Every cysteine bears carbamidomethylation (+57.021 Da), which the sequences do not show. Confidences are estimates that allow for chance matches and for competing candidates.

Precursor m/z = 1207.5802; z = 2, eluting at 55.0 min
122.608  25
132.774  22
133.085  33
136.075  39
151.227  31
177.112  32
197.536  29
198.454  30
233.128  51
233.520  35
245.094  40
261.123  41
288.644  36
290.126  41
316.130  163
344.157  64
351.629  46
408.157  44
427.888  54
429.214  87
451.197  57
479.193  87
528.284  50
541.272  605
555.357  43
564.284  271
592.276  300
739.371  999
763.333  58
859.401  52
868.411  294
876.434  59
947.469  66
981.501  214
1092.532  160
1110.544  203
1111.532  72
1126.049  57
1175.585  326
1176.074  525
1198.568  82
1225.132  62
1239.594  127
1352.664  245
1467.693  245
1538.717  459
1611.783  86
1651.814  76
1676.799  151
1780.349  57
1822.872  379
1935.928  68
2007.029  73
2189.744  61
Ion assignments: 541.272 [y5], 739.371 [y7], 868.411 [y8], 981.501 [y9], 1110.544 [y10], 1239.594 [y11], 1352.664 [y12], 1467.693 [y13], 1538.717 [y14], 1651.814 [y15], 1822.872 [y17], 1935.928 [y18], 2007.029 [y19], 1126.049 [y21^2], 261.123 [b2], 408.157 [b3], 479.193 [b4], 592.276 [b5], 763.333 [b7], 876.434 [b8], 947.469 [b9], 1175.585 [b11], 1092.532 [b20^2], 344.157 [b3-CH4SO], 528.284 [b5-CH4SO], 859.401 [b8-NH3], 1611.783 [b15-CH4SO], 233.128 [a2], 451.197 [a4], 564.284 [a5], 1198.568 [p-H2O^2], 245.094 [int(PM[Oxidation])], 316.130 [int(PM[Oxidation]A)], 429.214 [int(PM[Oxidation]AL)], 136.075 [immonium Y]
Likeliest peptide: YPM[Oxidation]ALGNLADLEELEPTPGRPD 0.99
Mods: oxidation on M3; Formula: C105H164N26O37S; Precursor error: -0.5 ppm; Intensity explained: 82%; Organism: Homo sapiens

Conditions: Sample species: Homo sapiens. Ions fragmented via HCD.